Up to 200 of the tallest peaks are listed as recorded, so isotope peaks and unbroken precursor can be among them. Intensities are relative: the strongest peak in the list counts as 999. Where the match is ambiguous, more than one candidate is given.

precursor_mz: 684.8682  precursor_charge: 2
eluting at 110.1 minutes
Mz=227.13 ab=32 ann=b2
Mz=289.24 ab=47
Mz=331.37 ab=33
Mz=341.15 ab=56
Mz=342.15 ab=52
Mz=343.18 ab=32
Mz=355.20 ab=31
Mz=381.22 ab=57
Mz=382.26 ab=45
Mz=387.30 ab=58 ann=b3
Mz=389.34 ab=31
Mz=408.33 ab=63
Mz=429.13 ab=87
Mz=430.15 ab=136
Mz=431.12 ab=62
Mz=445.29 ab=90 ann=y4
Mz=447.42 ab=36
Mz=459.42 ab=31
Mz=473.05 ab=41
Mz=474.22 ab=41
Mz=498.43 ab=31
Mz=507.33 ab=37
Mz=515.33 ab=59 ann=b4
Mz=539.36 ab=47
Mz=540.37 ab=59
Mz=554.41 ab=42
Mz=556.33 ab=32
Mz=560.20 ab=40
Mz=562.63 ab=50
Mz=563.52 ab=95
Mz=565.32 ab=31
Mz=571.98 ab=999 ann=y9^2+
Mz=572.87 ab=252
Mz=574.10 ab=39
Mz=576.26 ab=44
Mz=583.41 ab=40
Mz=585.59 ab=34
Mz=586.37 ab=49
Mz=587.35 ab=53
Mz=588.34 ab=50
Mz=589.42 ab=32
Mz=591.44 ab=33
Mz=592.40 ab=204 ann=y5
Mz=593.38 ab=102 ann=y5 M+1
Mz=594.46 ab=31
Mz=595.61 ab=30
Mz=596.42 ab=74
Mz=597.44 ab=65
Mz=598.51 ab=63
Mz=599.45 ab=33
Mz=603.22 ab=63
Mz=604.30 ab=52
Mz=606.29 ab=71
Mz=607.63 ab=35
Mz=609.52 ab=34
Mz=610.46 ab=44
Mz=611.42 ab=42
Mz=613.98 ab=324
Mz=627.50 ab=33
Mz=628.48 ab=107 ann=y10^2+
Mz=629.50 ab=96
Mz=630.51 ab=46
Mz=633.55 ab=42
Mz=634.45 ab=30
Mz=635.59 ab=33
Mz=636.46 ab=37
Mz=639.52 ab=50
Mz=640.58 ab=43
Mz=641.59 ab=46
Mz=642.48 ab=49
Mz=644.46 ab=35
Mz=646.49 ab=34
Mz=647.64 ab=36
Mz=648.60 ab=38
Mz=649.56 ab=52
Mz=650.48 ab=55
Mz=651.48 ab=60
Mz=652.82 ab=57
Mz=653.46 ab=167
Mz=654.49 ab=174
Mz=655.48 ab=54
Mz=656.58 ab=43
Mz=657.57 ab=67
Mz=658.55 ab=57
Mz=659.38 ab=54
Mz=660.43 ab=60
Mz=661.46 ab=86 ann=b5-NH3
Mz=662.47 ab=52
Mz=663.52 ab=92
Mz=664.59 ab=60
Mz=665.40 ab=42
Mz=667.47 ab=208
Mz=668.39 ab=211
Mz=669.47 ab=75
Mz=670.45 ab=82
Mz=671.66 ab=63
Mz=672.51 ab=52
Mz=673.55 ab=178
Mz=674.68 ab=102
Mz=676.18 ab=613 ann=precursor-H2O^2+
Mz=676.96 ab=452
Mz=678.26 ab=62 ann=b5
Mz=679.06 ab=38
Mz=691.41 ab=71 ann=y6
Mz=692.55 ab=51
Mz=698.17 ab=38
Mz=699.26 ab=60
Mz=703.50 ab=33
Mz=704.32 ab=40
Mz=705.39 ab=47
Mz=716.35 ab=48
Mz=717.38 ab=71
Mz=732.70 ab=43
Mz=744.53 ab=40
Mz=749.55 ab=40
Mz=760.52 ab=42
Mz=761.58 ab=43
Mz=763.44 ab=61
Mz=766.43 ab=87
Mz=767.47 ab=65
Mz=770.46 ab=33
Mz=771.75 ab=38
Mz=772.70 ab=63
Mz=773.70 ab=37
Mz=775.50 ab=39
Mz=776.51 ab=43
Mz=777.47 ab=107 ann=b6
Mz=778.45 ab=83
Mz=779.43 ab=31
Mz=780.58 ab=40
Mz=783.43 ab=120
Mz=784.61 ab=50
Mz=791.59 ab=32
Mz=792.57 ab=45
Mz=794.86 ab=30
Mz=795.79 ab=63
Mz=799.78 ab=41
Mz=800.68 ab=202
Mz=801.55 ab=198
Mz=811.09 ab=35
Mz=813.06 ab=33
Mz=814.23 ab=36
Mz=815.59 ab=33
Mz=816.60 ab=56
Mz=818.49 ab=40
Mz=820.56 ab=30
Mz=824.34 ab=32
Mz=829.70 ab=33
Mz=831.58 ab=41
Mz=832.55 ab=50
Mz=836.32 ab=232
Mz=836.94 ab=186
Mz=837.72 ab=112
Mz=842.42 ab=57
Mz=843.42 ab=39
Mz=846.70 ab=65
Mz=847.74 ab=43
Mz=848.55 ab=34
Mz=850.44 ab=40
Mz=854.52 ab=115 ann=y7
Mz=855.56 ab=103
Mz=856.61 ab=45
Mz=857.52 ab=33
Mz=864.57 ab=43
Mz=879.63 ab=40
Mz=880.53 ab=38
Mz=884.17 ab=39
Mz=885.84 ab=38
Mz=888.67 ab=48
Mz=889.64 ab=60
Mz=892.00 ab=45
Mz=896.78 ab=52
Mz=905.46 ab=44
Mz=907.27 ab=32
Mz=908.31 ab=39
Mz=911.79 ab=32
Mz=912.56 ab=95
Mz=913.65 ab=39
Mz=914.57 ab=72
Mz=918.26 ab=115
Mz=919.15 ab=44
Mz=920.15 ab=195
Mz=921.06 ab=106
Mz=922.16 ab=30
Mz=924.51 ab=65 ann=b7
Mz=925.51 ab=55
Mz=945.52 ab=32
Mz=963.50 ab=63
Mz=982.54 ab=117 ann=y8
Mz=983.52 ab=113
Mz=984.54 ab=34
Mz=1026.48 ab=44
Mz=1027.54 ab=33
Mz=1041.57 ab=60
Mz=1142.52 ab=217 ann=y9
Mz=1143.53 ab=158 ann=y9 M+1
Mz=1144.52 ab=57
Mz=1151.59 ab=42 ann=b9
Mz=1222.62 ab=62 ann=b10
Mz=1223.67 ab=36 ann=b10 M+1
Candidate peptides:
#1 LLC(+57.02)QYVFNLAK (99%)
Modifications: carbamidomethylation on C3; Theoretical neutral mass: 1367.7271 Da; Precursor mass error: -3.9 ppm; Matched intensity: 23%; Bonds covered: 9 of 10; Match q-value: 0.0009

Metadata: The sample comes from Magallana gigas. The sample: material: gill mitochondria; extract: phosphoprotein-enriched mitochondrial proteins. Proteolytic enzyme: trypsin. Fragmented by CID. Fragments were measured at unit resolution, so match them within 0.5 m/z.